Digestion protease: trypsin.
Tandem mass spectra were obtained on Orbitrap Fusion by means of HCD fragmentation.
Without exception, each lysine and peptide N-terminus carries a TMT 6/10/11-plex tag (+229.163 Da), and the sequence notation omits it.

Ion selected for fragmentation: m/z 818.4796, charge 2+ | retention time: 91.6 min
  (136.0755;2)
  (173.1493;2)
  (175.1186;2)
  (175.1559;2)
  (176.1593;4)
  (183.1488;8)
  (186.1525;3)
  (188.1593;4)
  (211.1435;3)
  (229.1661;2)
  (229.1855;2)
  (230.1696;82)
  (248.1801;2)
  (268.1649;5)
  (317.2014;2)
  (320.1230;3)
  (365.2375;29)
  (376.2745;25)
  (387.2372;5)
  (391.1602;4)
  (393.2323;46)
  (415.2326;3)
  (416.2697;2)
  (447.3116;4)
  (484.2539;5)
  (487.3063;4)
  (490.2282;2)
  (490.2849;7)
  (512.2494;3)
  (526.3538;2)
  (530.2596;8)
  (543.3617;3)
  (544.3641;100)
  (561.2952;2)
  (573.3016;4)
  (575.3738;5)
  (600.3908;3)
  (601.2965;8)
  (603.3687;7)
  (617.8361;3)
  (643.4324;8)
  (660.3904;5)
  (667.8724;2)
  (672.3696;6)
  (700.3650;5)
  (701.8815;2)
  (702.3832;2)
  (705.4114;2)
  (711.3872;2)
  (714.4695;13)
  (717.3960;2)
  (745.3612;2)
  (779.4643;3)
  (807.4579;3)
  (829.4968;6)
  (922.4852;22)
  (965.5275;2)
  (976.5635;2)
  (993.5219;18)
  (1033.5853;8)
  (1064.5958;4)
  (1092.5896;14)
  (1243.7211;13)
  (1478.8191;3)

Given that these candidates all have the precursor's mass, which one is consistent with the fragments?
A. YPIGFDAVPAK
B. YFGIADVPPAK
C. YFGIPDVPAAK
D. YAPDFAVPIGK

A, YPIGFDAVPAK.

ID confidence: 99%
Ion assignments:
376.2745: y1
447.3116: y2
544.3641: y3
643.4324: y4
714.4695: y5
829.4968: y6
976.5635: y7
1033.5853: y8
1243.7211: y10
393.2323: b1
490.2849: b2
603.3687: b3
660.3904: b4
807.4579: b5
922.4852: b6
993.5219: b7
1092.5896: b8
526.3538: y3-H2O
365.2375: a1
575.3738: a3
779.4643: a5
965.5275: a7
1064.5958: a8
183.1488: PI-CO internal
211.1435: PI internal
268.1649: PIG internal
320.1230: GFD internal
391.1602: GFDA internal
415.2326: PIGF internal
530.2596: PIGFD internal
601.2965: PIGFDA internal
136.0755: immonium Y
230.1696: tag ion